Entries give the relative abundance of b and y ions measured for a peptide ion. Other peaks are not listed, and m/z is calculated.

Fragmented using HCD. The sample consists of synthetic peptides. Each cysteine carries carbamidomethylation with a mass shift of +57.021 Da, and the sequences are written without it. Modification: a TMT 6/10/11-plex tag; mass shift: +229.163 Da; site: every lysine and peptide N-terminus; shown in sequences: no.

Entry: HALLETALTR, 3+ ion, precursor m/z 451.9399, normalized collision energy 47
175.119 25 y1
184.118 14 b1(2+)
219.637 5 b2(2+)
276.167 9 y2
367.229 100 b1
389.251 9 y3
438.266 90 b2
460.288 12 y4
551.350 25 b3
561.336 14 y5
664.434 2 b4
690.378 8 y6
803.462 2 y7

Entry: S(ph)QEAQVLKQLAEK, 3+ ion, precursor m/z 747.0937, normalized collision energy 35
376.276 100 y1
397.169 53 b1
505.318 52 y2
576.355 95 y3
587.882 60 y6(2+)
644.424 56 y7(2+)
654.270 28 b3
689.440 65 y4
693.958 34 y8(2+)
711.892 36 b8(2+)
725.307 14 b4
757.987 35 y9(2+)
775.921 31 b9(2+)
793.506 69 y10(2+)
817.498 48 y5
832.463 19 b10(2+)
853.365 17 b5
858.027 36 y11(2+)
867.981 11 b11(2+)
922.056 56 y12(2+)
932.503 9 b12(2+)
952.434 9 b6
1174.756 14 y6
1287.840 10 y7

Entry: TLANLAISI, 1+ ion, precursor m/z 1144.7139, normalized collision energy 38
219.134 1 y2
331.218 43 b1
444.302 43 b2
515.339 47 b3
629.382 100 b4
742.466 55 b5
813.503 47 b6
926.587 7 b7
1013.619 2 b8

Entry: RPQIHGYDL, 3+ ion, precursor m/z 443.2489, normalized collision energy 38
132.102 20 y1
193.639 2 b1(2+)
247.129 10 y2
306.195 9 b3(2+)
362.737 16 b4(2+)
386.271 6 b1
431.266 49 b5(2+)
459.777 100 b6(2+)
483.324 2 b2
541.309 11 b7(2+)
598.822 25 b8(2+)
611.383 5 b3
724.467 7 b4

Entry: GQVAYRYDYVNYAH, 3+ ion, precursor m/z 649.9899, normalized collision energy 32
156.077 100 y1
227.114 19 y2
390.177 3 y3
415.250 2 b2
452.764 4 b6(2+)
504.220 2 y4
514.319 3 b3
585.356 4 b4
591.809 32 b8(2+)
673.341 19 b9(2+)
722.875 15 b10(2+)
748.419 1 b5
779.896 79 b11(2+)
861.428 43 b12(2+)
896.946 39 b13(2+)
1044.442 1 y8
1558.785 1 b11

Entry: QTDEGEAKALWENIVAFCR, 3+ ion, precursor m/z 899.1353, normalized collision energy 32
120.081 9 Imm-F
175.119 32 y1
335.150 7 y2
358.229 46 b1
459.276 12 b2
482.218 13 y3
553.255 26 y4
574.303 95 b3
652.324 25 y5
659.356 61 b8(2+)
694.875 79 b9(2+)
703.346 19 b4
751.417 100 b10(2+)
844.456 39 b11(2+)
868.479 19 y12(2+)
879.451 42 y7
889.410 31 b6
903.998 49 y13(2+)
908.978 42 b12(2+)
960.447 9 b7
965.999 58 b13(2+)
997.030 19 y15(2+)
1008.493 26 y8
1022.541 29 b14(2+)
1061.551 45 y16(2+)
1072.075 28 b15(2+)
1107.594 18 b16(2+)
1119.065 9 y17(2+)
1169.589 18 y18(2+)
1194.572 29 y9
1261.144 15 b18(2+)
1307.656 14 y10
1378.694 13 y11

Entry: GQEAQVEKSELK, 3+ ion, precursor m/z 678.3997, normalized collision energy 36
287.192 33 b1
376.276 100 y1
415.250 29 b2
489.360 67 y2
531.850 96 y5(2+)
544.293 71 b3
596.371 33 y6(2+)
615.330 47 b4
618.402 27 y3
645.905 29 y7(2+)
664.882 53 b8(2+)
705.434 67 y4
708.398 24 b9(2+)
709.935 29 y8(2+)
743.389 63 b5
745.453 61 y9(2+)
772.920 90 b10(2+)
809.974 41 y10(2+)
829.462 51 b11(2+)
842.457 47 b6
874.004 12 y11(2+)
971.500 45 b7
1062.692 18 y5
1191.735 18 y6

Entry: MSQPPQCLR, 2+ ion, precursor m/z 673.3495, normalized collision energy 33
175.119 1 y1
288.203 1 y2
361.211 2 b1
385.703 1 y6(2+)
448.243 1 b2
576.292 5 y4
673.345 100 y5
770.398 3 y6
898.456 1 y7
985.488 2 y8

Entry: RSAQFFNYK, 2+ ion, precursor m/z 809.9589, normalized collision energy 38
376.276 100 y1
386.271 63 b1
410.237 4 b5(2+)
473.303 12 b2
483.772 5 b6(2+)
539.339 49 y2
540.793 15 b7(2+)
544.340 12 b3
653.382 47 y3
672.399 15 b4
800.450 38 y4
819.467 15 b5
947.519 23 y5
966.536 13 b6
1075.577 10 y6
1080.579 31 b7
1146.615 13 y7
1233.646 30 y8
1243.642 12 b8

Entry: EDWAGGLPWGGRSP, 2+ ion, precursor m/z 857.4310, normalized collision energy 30
116.071 3 y1
203.103 6 y2
359.213 23 b1
416.225 3 y4
473.247 14 y5
474.240 100 b2
659.326 4 y6
660.319 15 b3
731.356 19 b4
756.379 93 y7
788.378 8 b5
799.899 29 b13(2+)
845.399 23 b6
869.463 5 y8
926.484 6 y9
958.483 53 b7
983.506 19 y10
1054.543 15 y11
1055.536 8 b8
1240.622 45 y12
1241.615 23 b9
1298.637 2 b10
1355.649 12 y13